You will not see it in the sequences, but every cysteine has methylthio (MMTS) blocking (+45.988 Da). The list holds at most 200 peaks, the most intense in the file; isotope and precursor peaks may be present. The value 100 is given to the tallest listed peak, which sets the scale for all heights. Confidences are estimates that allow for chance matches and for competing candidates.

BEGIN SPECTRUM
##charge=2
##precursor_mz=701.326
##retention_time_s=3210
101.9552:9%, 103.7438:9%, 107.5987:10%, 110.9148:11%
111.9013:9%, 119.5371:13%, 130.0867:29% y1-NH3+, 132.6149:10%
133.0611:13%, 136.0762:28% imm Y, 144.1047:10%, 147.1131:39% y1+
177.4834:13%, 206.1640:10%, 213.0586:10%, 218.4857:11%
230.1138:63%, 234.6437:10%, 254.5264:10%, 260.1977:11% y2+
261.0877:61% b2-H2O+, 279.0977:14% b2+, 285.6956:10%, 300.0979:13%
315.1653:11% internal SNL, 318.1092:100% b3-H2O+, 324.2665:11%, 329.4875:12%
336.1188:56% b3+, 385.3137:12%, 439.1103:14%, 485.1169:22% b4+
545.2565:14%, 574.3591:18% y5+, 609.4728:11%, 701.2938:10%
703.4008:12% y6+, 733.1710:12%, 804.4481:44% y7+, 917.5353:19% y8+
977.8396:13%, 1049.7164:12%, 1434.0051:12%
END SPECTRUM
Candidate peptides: {"(+27.99)-YSGCLTESNLIK": 0.90}
Elemental formula: C59H96N14O21S2
Calculated mass: 1400.6316 Da
Intensity explained: 55%
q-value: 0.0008
Source protein: Protein-glutamine gamma-glutamyltransferase 2 (Tgm2, P21981)
Position in protein: 550-561
Measured neutral mass: 1400.637 Da
Order not shown by the fragments: Y1-S2, S8-L10

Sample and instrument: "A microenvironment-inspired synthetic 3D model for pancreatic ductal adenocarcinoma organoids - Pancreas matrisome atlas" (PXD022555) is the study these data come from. The origin of the sample is Mus musculus. Sample details: strain: C57BL/6; material: pancreas; health: normal; extract: extracellular matrix proteins. Digestion was done with trypsin. Acquisition instrument: Q Exactive HF-X.